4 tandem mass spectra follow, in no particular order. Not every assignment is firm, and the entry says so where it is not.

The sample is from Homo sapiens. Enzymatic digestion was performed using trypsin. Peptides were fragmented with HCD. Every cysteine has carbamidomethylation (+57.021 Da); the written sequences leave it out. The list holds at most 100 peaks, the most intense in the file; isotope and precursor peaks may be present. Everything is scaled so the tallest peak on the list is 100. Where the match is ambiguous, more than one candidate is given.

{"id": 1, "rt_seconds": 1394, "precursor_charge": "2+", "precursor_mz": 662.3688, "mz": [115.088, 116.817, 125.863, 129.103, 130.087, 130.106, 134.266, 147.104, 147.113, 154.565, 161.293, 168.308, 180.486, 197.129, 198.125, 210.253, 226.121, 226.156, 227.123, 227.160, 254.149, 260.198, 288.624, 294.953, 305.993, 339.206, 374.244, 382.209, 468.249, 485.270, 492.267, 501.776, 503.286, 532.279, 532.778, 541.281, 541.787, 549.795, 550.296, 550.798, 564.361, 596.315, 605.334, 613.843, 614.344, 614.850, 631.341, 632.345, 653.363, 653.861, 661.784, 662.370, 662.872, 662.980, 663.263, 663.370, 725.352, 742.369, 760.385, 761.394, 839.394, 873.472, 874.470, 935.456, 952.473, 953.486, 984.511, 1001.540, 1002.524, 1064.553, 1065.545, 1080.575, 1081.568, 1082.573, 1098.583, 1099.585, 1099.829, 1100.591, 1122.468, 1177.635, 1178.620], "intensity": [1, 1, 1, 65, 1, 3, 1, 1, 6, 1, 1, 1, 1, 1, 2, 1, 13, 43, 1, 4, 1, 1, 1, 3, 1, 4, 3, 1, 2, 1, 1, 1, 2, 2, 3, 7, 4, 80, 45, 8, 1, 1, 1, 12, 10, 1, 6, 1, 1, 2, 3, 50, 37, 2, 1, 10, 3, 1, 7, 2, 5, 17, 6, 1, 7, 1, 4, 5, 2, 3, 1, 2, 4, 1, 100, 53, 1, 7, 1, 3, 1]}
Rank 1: PKPQLEQENIK
Confidence: confident
Share of listed intensity explained: 94%
Ion assignments:
y1-H2O 129.103
y1-NH3 130.087
y1-H2O isotope 130.106
y1 147.113
PQ-CO internal 198.125
PQ internal 226.121
b2 226.156
PQ internal isotope 227.123
b2 isotope 227.160
y2 260.198
PQL internal 339.206
y3 374.244
PQLE internal 468.249
y4-H2O 485.270
y8-H2O++ 492.267
y4 503.286
b9++ 532.778
y9-NH3++ 541.281
y9-NH3++ isotope 541.787
y9++ 549.795
y9++ isotope 550.296
y9++ 2nd isotope 550.798
b5 564.361
y10-NH3++ 605.334
y10++ 613.843
y10++ isotope 614.344
y10++ 2nd isotope 614.850
y5 631.341
y5 isotope 632.345
parent-H2O++ 653.363
parent-NH3++ 653.861
parent++ 662.370
parent++ isotope 662.872
parent++ 2nd isotope 663.370
PQLEQE internal 725.352
y6-H2O 742.369
y6 760.385
y6 isotope 761.394
y7 873.472
y7 isotope 874.470
y8-NH3 984.511
y8 1001.540
b9 1064.553
y9-H2O 1080.575
y9-NH3 1081.568
y9-NH3 isotope 1082.573
y9 1098.583
y9 isotope 1099.585
y9 2nd isotope 1100.591
b10 1177.635

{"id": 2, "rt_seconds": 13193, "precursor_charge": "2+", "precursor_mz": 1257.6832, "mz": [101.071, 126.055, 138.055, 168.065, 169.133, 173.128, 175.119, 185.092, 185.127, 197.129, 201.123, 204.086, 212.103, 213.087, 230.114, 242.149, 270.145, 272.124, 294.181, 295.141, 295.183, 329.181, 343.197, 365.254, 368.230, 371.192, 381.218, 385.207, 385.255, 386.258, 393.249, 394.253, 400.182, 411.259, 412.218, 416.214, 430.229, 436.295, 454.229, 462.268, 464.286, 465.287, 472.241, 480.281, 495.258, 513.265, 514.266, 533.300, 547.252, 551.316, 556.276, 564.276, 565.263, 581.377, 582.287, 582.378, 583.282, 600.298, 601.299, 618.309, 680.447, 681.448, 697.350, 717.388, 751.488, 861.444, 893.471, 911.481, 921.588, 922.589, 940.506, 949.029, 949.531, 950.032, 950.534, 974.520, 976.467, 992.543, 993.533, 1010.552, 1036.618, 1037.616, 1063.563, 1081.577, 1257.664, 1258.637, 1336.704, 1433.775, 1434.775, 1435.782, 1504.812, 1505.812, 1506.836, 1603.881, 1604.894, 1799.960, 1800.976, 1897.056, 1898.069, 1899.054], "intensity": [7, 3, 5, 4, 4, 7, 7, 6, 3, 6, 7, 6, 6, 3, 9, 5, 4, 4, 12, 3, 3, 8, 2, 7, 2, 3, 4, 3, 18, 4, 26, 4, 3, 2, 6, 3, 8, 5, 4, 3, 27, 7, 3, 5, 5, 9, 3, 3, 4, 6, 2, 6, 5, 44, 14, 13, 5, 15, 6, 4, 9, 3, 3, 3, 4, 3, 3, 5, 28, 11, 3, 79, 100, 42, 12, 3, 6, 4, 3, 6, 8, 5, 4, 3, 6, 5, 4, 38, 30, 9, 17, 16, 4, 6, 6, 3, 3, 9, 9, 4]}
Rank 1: SLQTTSPPVVAPGNEN(+0.98)GLAVPVPLR
Confidence: confident
Share of listed intensity explained: 81%
Ion assignments:
imm. Q 101.071
PV-CO internal 169.133
a2 173.128
y1 175.119
SP internal 185.092
LA internal 185.127
PV internal 197.129
b2 201.123
QT-H2O internal 212.103
QT internal 230.114
LQ internal 242.149
PPV internal 294.181
PPV internal isotope 295.183
b3 329.181
LQT internal 343.197
y3-NH3 368.230
y3 385.255
y3 isotope 386.258
PPVV internal 393.249
PPVV internal isotope 394.253
b4-H2O 412.218
b4 430.229
PPVVA internal 464.286
PPVVA internal isotope 465.287
b5-H2O 513.265
b5-H2O isotope 514.266
y5 581.377
y5 isotope 582.378
b6-H2O 600.298
b6-H2O isotope 601.299
b6 618.309
y6 680.447
y6 isotope 681.448
b7-H2O 697.350
y14++ 717.388
y7 751.488
b9-H2O 893.471
b9 911.481
y9 921.588
y9 isotope 922.589
y19++ 949.029
y19++ isotope 949.531
y19++ 2nd isotope 950.032
y19++ 3rd isotope 950.534
y20++ 992.543
b10-NH3 993.533
b10 1010.552
y10 1036.618
y10 isotope 1037.616
y14 1433.775
y14 isotope 1434.775
y14 2nd isotope 1435.782
y15 1504.812
y15 isotope 1505.812
y16 1603.881
y16 isotope 1604.894
y19 1897.056
y19 isotope 1898.069

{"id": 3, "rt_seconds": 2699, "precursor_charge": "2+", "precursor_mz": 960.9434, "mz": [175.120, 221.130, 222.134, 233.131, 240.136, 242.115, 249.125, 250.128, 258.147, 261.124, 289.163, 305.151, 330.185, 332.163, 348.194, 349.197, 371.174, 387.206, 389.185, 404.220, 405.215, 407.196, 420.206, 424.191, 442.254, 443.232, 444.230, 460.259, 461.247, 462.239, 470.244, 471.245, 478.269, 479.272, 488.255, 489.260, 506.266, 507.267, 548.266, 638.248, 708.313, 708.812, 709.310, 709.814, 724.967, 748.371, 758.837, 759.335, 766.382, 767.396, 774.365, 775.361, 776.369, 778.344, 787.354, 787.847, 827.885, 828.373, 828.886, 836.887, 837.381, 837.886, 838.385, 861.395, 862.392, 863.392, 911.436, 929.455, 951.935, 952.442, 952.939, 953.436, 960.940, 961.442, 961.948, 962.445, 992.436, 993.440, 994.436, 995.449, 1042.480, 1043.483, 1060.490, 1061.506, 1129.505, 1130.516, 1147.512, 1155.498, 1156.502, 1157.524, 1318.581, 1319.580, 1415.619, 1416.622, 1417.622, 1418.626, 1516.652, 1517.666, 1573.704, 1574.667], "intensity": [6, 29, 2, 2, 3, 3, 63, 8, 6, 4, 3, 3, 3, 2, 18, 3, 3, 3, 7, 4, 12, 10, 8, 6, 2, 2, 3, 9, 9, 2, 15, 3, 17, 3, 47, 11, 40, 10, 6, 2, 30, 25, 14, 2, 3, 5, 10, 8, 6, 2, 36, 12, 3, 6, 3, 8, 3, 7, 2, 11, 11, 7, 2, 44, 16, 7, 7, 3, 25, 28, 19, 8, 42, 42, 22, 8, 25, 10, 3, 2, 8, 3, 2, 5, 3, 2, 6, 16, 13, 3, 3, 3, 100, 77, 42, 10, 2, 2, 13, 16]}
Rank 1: TFVGTPYYMSPEQMNR
Confidence: confident
Share of listed intensity explained: 89%
Ion assignments:
y1 175.120
a2 221.130
a2 isotope 222.134
PY-CO internal 233.131
VGT-H2O internal 240.136
b2 249.125
b2 isotope 250.128
VGT internal 258.147
PY internal 261.124
y2 289.163
b3-H2O 330.185
b3 348.194
b3 isotope 349.197
b4-H2O 387.206
b4 405.215
y3 420.206
PYY internal 424.191
a5 478.269
a5 isotope 479.272
b5-H2O 488.255
b5-H2O isotope 489.260
b5 506.266
b5 isotope 507.267
y4 548.266
y11++ 708.313
y11++ isotope 708.812
y11++ 2nd isotope 709.310
y11++ 3rd isotope 709.814
b7-H2O 748.371
y12++ 758.837
y12++ isotope 759.335
b7 766.382
y6 774.365
y6 isotope 775.361
y6 2nd isotope 776.369
y13-H2O++ 778.344
y13++ 787.354
y14-H2O++ 827.885
y14-NH3++ 828.373
y14++ 836.887
y7 861.395
y7 isotope 862.392
y7 2nd isotope 863.392
b8-H2O 911.436
b8 929.455
parent-H2O++ 951.935
parent-H2O++ isotope 952.442
parent-H2O++ 2nd isotope 952.939
parent-H2O++ 3rd isotope 953.436
parent++ 960.940
parent++ isotope 961.442
parent++ 2nd isotope 961.948
parent++ 3rd isotope 962.445
y8 992.436
y8 isotope 993.440
y8 2nd isotope 994.436
b9-H2O 1042.480
b9-H2O isotope 1043.483
b9 1060.490
b10-H2O 1129.505
b10-H2O isotope 1130.516
b10 1147.512
y9 1155.498
y9 isotope 1156.502
y10 1318.581
y10 isotope 1319.580
y11 1415.619
y11 isotope 1416.622
y11 2nd isotope 1417.622
y11 3rd isotope 1418.626
y12 1516.652
y12 isotope 1517.666
y13 1573.704

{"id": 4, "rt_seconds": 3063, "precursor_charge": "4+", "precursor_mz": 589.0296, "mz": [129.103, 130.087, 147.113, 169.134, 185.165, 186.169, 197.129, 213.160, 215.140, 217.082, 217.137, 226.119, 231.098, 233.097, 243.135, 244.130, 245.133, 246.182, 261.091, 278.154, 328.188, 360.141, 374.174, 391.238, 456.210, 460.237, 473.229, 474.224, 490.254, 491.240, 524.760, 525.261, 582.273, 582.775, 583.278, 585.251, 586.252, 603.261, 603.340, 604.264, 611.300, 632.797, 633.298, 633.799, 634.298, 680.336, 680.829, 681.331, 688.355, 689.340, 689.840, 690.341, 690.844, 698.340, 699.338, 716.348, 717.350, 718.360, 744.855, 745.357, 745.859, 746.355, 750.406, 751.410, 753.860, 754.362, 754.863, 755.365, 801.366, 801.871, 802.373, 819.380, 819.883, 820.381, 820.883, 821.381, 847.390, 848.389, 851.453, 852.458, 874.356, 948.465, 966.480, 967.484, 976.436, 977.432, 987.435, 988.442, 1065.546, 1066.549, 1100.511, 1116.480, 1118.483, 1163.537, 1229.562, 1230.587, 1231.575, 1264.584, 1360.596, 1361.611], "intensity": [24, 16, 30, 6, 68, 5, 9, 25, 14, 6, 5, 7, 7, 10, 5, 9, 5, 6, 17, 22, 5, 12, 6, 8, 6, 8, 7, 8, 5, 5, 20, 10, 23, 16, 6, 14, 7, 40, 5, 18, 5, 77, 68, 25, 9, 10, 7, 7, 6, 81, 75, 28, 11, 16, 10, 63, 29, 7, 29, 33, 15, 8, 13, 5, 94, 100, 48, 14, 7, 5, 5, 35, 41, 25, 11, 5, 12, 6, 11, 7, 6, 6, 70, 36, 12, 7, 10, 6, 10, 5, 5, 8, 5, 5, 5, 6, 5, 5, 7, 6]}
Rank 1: DKTEELMELTDEQRN(+0.98)ELMK
Confidence: possible
Runners-up: DKTEELMELTDEQ(+0.98)RNELMK (possible)
The peaks do not settle the modification site.
Ion assignments (top candidate):
y1-H2O 129.103
y1-NH3 130.087
y1 147.113
LT-H2O internal 197.129
LT internal 215.140
TD internal 217.082
LM-CO internal 217.137
b2-H2O 226.119
TE internal 231.098
ME-CO internal 233.097
EL internal 243.135
b2 244.130
LM internal 245.133
ME internal 261.091
y2 278.154
TEE internal 360.141
ELM internal 374.174
y3 391.238
b4-H2O 456.210
y7++ 460.237
TEEL internal 473.229
b4 474.224
y8++ 524.760
y8++ isotope 525.261
y9++ 582.273
y9++ isotope 582.775
y9++ 2nd isotope 583.278
b5-H2O 585.251
b5-H2O isotope 586.252
b5 603.261
b5 isotope 604.264
y10++ 632.797
y10++ isotope 633.298
y10++ 2nd isotope 633.799
y10++ 3rd isotope 634.298
y11-H2O++ 680.336
a6 688.355
y11++ 689.340
y11++ isotope 689.840
y11++ 2nd isotope 690.341
y11++ 3rd isotope 690.844
b6-H2O 698.340
b6-H2O isotope 699.338
b6 716.348
b6 isotope 717.350
b6 2nd isotope 718.360
y12-H2O++ 744.855
y12-H2O++ isotope 745.357
y12-H2O++ 2nd isotope 745.859
y12-H2O++ 3rd isotope 746.355
y12++ 753.860
y12++ isotope 754.362
y12++ 2nd isotope 754.863
y12++ 3rd isotope 755.365
y13++ 819.380
y13++ isotope 819.883
y13++ 2nd isotope 820.381
y13++ 3rd isotope 820.883
b7 847.390
b7 isotope 848.389
b8 976.436
b8 isotope 977.432
y9 1163.537
y10 1264.584